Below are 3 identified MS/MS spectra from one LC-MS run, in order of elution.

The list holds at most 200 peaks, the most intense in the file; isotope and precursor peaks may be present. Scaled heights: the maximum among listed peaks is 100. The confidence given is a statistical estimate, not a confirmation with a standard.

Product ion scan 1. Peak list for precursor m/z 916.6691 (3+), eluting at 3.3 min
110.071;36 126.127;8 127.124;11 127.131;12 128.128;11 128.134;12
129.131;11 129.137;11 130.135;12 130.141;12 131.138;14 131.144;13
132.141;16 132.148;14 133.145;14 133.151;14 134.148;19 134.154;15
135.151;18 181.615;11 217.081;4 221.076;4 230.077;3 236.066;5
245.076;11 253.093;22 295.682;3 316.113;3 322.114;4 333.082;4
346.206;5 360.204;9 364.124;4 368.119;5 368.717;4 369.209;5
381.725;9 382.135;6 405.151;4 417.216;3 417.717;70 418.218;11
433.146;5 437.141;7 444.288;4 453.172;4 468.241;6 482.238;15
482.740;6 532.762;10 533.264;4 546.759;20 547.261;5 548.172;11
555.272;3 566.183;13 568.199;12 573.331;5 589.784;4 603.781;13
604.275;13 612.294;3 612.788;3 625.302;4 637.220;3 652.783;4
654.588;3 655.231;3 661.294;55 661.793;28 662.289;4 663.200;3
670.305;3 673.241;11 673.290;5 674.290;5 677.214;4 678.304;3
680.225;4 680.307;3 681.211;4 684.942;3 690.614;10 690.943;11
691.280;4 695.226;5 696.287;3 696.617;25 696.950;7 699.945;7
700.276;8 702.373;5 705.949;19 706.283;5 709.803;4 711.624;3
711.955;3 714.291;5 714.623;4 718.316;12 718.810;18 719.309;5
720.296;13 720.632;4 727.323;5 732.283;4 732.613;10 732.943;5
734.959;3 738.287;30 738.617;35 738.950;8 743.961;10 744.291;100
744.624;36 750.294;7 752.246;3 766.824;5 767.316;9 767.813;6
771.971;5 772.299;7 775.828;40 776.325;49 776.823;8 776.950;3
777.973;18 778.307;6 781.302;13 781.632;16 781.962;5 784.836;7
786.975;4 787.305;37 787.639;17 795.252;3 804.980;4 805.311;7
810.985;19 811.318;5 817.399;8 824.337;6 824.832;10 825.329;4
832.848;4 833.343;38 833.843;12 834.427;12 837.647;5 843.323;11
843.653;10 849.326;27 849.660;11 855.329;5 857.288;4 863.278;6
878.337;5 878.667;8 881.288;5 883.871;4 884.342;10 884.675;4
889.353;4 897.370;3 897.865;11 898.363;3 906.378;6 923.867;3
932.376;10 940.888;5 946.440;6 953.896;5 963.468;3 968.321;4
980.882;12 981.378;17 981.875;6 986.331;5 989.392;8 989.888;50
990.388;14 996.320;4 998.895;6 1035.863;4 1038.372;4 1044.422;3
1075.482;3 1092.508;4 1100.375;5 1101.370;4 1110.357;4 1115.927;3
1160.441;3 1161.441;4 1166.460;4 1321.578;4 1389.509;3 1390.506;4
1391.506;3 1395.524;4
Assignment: [TMTpro]-REEDEENDNDNES[Phospho]DHDEADS (firm, 99%)
Calculated mass: 2746.9912 Da; Error: -2.1 ppm; Organism: Homo sapiens
Annotation: 110.071 -> imm. H, 126.127 -> reporter ion, 127.124 -> reporter ion, 127.131 -> reporter ion, 128.128 -> reporter ion, 128.134 -> reporter ion, 129.131 -> reporter ion, 129.137 -> reporter ion, 130.135 -> reporter ion, 130.141 -> reporter ion, 131.138 -> reporter ion, 131.144 -> reporter ion, 132.141 -> reporter ion, 132.148 -> reporter ion, 133.145 -> reporter ion, 133.151 -> reporter ion, 134.148 -> reporter ion, 134.154 -> reporter ion, 135.151 -> reporter ion, 221.076 -> y2, 295.682 -> b2^2+, 316.113 -> DEA internal, 360.204 -> b3^2+, 364.124 -> HDE-H2O internal, 368.119 -> DHD internal, 382.135 -> HDE internal, 417.717 -> b4^2+, 418.218 -> b4^2+ iso1, 453.172 -> HDEA internal, 482.238 -> b5^2+, 482.740 -> b5^2+ iso1, 546.759 -> b6^2+, 547.261 -> b6^2+ iso1, 573.331 -> b2-NH3, 603.781 -> b7^2+, 652.783 -> b8-NH3^2+, 655.231 -> y6-H2O, 661.294 -> b8^2+, 661.793 -> b8^2+ iso1, 662.289 -> b8^2+ iso2, 673.241 -> y6, 702.373 -> b3-NH3, 709.803 -> b9-NH3^2+, 718.316 -> b9^2+, 766.824 -> b10-H2O^2+, 767.316 -> b10-NH3^2+, 767.813 -> b10-NH3^2+ iso1, 775.828 -> b10^2+, 776.325 -> b10^2+ iso1, 776.823 -> b10^2+ iso2, 817.399 -> b4-NH3, 824.337 -> b11-NH3^2+, 824.832 -> b11-NH3^2+ iso1, 825.329 -> b11-NH3^2+ iso2, 832.848 -> b11^2+, 834.427 -> b4, 857.288 -> y8-H3PO4, 897.370 -> b12^2+, 946.440 -> b5-NH3, 963.468 -> b5, 986.331 -> y9-H3PO4, 989.392 -> b14-H3PO4^2+, 1075.482 -> b6-NH3, 1092.508 -> b6, 1100.375 -> y10-H3PO4, 1101.370 -> y10-H3PO4 iso1, 1321.578 -> b8

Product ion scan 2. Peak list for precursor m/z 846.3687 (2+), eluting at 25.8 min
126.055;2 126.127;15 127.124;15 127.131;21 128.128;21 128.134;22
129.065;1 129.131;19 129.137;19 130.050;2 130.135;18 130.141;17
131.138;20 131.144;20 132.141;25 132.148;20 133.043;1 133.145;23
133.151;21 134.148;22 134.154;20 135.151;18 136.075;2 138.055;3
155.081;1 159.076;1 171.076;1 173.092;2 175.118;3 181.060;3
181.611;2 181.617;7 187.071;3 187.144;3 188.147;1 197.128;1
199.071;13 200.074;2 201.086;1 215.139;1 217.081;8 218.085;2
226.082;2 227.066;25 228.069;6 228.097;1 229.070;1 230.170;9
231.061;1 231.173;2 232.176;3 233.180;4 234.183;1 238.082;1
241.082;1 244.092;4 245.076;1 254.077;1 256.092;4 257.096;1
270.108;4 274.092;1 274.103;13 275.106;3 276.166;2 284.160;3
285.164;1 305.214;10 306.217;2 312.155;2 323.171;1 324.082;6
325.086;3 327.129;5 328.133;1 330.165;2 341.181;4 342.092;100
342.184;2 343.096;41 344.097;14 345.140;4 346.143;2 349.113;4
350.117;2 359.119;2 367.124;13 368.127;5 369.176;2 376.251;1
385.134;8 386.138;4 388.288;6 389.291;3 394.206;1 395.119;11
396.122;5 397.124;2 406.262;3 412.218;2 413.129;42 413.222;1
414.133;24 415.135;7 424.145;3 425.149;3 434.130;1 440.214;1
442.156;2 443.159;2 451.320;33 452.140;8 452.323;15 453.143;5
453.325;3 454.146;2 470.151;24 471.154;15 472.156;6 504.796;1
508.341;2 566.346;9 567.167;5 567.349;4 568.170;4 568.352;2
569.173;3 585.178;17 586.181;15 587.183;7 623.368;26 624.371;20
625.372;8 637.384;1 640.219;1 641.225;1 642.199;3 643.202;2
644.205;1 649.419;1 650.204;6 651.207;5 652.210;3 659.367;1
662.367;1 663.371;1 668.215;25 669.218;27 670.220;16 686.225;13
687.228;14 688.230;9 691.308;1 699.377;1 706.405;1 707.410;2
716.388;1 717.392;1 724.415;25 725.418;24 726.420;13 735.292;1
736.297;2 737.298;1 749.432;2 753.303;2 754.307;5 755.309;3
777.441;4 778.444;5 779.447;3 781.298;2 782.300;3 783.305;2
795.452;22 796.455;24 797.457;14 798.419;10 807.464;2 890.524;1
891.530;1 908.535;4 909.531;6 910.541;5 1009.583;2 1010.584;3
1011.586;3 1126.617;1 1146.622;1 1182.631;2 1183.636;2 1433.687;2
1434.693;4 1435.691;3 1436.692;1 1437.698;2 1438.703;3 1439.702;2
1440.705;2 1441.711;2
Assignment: [Acetyl]-S[Phospho]DDAGDTLATGDK[TMTpro] (firm, 99%)
Calculated mass: 1690.7259 Da; Error: -1.8 ppm; Organism: Homo sapiens
Annotation: 126.127 -> reporter ion, 127.124 -> reporter ion, 127.131 -> reporter ion, 128.128 -> reporter ion, 128.134 -> reporter ion, 129.065 -> AG internal, 129.131 -> reporter ion, 129.137 -> reporter ion, 130.135 -> reporter ion, 130.141 -> reporter ion, 131.138 -> reporter ion, 131.144 -> reporter ion, 132.141 -> reporter ion, 132.148 -> reporter ion, 133.145 -> reporter ion, 133.151 -> reporter ion, 134.148 -> reporter ion, 134.154 -> reporter ion, 135.151 -> reporter ion, 155.081 -> AT-H2O internal, 159.076 -> TG internal, 173.092 -> AT internal, 187.071 -> DA internal, 187.144 -> TL-CO internal, 197.128 -> TL-H2O internal, 199.071 -> DT-H2O internal, 200.074 -> DT-H2O internal iso1, 215.139 -> TL internal, 217.081 -> DT internal, 218.085 -> DT internal iso1, 227.066 -> b2-H3PO4, 228.069 -> b2-H3PO4 iso1, 229.070 -> b2-H3PO4 iso2, 231.061 -> DD internal, 244.092 -> DAG internal, 256.092 -> GDT-H2O internal, 257.096 -> GDT-H2O internal iso1, 274.103 -> GDT internal, 275.106 -> GDT internal iso1, 305.214 -> cleaved tag, 306.217 -> cleaved tag iso1, 312.155 -> DTL-H2O internal, 330.165 -> DTL internal, 342.092 -> b3-H3PO4, 343.096 -> b3-H3PO4 iso1, 344.097 -> b3-H3PO4 iso2, 345.140 -> AGDT internal, 346.143 -> AGDT internal iso1, 359.119 -> DDAG internal, 413.129 -> b4-H3PO4, 414.133 -> b4-H3PO4 iso1, 415.135 -> b4-H3PO4 iso2, 451.320 -> y1, 452.323 -> y1 iso1, 453.325 -> y1 iso2, 470.151 -> b5-H3PO4, 471.154 -> b5-H3PO4 iso1, 472.156 -> b5-H3PO4 iso2, 566.346 -> y2, 567.349 -> y2 iso1, 568.352 -> y2 iso2, 585.178 -> b6-H3PO4, 623.368 -> y3, 624.371 -> y3 iso1, 625.372 -> y3 iso2, 686.225 -> b7-H3PO4, 706.405 -> y4-H2O, 724.415 -> y4, 777.441 -> y5-H2O, 795.452 -> y5, 890.524 -> y6-H2O, 891.530 -> y6-H2O iso1, 908.535 -> y6, 1009.583 -> y7

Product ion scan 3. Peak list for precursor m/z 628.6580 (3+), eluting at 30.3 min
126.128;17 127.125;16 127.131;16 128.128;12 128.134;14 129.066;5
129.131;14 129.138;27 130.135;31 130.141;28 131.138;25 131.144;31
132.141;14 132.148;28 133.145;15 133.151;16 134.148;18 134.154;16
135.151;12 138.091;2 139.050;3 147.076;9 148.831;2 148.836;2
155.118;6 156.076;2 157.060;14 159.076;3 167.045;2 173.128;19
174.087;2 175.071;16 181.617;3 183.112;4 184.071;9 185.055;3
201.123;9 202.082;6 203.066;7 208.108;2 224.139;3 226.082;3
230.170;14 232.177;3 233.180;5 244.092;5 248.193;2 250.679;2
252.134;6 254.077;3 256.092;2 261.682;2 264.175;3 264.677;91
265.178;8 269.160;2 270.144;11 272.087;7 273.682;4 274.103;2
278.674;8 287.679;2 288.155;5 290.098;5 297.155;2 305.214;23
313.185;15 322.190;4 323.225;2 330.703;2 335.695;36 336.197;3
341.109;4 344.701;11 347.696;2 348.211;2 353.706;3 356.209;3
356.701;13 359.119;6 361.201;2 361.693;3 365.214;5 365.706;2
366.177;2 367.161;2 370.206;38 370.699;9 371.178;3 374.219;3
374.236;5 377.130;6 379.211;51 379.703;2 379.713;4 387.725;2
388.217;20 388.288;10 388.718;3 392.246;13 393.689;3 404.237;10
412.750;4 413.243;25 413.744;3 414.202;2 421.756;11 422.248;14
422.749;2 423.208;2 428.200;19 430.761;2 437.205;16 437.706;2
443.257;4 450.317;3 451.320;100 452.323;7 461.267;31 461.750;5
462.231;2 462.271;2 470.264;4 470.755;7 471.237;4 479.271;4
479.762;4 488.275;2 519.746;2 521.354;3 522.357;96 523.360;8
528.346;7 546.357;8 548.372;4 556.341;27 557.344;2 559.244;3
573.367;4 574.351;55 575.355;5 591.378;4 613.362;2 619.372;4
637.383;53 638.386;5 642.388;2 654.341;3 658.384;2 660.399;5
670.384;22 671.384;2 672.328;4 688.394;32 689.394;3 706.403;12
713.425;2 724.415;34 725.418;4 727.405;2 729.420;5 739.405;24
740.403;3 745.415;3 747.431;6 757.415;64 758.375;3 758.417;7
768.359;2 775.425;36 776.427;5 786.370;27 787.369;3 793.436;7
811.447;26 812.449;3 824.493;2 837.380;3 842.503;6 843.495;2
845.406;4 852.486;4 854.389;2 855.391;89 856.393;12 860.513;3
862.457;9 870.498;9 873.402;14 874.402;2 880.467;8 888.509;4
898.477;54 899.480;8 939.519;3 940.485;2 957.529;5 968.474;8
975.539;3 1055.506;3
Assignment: [TMTpro]-SS[Phospho]LNSISSSDAK[TMTpro] (good, 95%)
Calculated mass: 1882.9534 Da; Error: -0.7 ppm; Organism: Homo sapiens
Annotation: 126.128 -> reporter ion, 127.125 -> reporter ion, 127.131 -> reporter ion, 128.128 -> reporter ion, 128.134 -> reporter ion, 129.131 -> reporter ion, 129.138 -> reporter ion, 130.135 -> reporter ion, 130.141 -> reporter ion, 131.138 -> reporter ion, 131.144 -> reporter ion, 132.141 -> reporter ion, 132.148 -> reporter ion, 133.145 -> reporter ion, 133.151 -> reporter ion, 134.148 -> reporter ion, 134.154 -> reporter ion, 135.151 -> reporter ion, 147.076 -> SS-CO internal, 157.060 -> SS-H2O internal, 173.128 -> SI-CO internal, 174.087 -> NS-CO internal, 175.071 -> SS internal, 183.112 -> SI-H2O internal, 184.071 -> NS-H2O internal, 185.055 -> SD-H2O internal, 201.123 -> SI internal, 202.082 -> NS internal, 203.066 -> SD internal, 256.092 -> SDA-H2O internal, 261.682 -> y2^2+, 270.144 -> SIS-H2O internal, 272.087 -> SSD-H2O internal, 274.103 -> SDA internal, 288.155 -> SIS internal, 290.098 -> SSD internal, 305.214 -> cleaved tag, 353.706 -> y4-H2O^2+, 377.130 -> SSSD internal, 392.246 -> b1, 451.320 -> y1, 452.323 -> y1 iso1, 461.267 -> b2-H3PO4, 462.271 -> b2-H3PO4 iso1, 522.357 -> y2, 523.360 -> y2 iso1, 559.244 -> b2, 574.351 -> b3-H3PO4, 575.355 -> b3-H3PO4 iso1, 619.372 -> y3-H2O, 637.383 -> y3, 638.386 -> y3 iso1, 672.328 -> b3, 688.394 -> b4-H3PO4, 689.394 -> b4-H3PO4 iso1, 706.403 -> y4-H2O, 724.415 -> y4, 725.418 -> y4 iso1, 758.375 -> a4, 768.359 -> b4-H2O, 775.425 -> b5-H3PO4, 776.427 -> b5-H3PO4 iso1, 786.370 -> b4, 787.369 -> b4 iso1, 793.436 -> y5-H2O, 811.447 -> y5, 812.449 -> y5 iso1, 845.406 -> a5, 855.391 -> b5-H2O, 856.393 -> b5-H2O iso1, 873.402 -> b5, 874.402 -> b5 iso1, 880.467 -> y6-H2O, 888.509 -> b6-H3PO4, 898.477 -> y6, 899.480 -> y6 iso1, 968.474 -> b6-H2O, 975.539 -> b7-H3PO4, 1055.506 -> b7-H2O

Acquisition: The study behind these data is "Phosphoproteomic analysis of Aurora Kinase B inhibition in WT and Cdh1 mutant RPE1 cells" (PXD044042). Species: Homo sapiens. Recorded for this sample: strain: RPE1; material: cells; tmt mix: wild type and Cdh1 mutant, barasertib and untreated. Digest: trypsin. Data were collected with HCD fragmentation on Orbitrap Eclipse.